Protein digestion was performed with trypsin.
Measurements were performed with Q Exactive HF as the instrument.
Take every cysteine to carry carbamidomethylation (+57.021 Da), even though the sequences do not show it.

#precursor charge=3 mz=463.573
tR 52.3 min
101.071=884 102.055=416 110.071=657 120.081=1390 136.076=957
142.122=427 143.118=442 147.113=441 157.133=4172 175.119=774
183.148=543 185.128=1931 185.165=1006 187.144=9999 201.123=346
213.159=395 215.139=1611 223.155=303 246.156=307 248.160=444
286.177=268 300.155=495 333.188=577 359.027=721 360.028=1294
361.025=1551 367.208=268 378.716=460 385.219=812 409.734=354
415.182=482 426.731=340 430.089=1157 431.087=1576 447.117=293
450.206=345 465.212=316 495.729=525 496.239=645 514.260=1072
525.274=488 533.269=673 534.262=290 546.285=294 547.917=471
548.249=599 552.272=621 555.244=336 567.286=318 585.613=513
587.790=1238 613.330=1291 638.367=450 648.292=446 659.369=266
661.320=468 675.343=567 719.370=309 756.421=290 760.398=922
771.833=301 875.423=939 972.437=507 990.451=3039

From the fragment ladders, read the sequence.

The precursor ion at m/z 463.573 carries charge 3+, so its neutral mass is 1387.697 Da.

From a start of water plus a proton (19.018), the y ions read from the C-terminal end:
y1 147.113: +128.095 = K
y2 248.160: +101.047 = T
y3 385.219: +137.059 = H
y4 514.260: +129.041 = E
y5 613.330: +99.070 = V
y6 760.398: +147.068 = F
y7 875.423: +115.025 = D
y8 990.451: +115.028 = D
From the end of the y ladder to the whole peptide (MH+): 398.25 = a gap (residues unknown)

With a proton (1.007) as the starting point, the b ladder from the N-terminus reads:
b2 215.139: +214.132 = a gap that may be L/I + T (this step gives no order)
b3 286.177: +71.038 = A

Between the cleavages of b 286.177 and y 990.451, by the precursor mass: 113.08 = L/I

What the steps support is [214.132]ALDDFVEHTK; they leave the rest open. L = Leu or Ile.

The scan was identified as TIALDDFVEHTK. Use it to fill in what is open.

214.132 Da is TI, whose residues add up to 214.132.
Its calculated mass is 1387.698 Da, and the precursor gives 1387.697.

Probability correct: 99%
Assignments: 102.06 = Imm-E | 110.07 = Imm-H | 120.08 = Imm-F | 147.11 = y1 | 157.13 = internal-IA-CO | 185.13 = internal-IA | 187.14 = a2 | 215.14 = b2 | 248.16 = y2 | 286.18 = b3 | 300.16 = internal-ALD | 367.21 = y3-H2O | 385.22 = y3 | 415.18 = internal-ALDD | 495.73 = y8^2 | 514.26 = y4 | 552.27 = y9^2 | 587.79 = y10^2 | 613.33 = y5 | 760.40 = y6 | 875.42 = y7 | 972.44 = y8-H2O | 990.45 = y8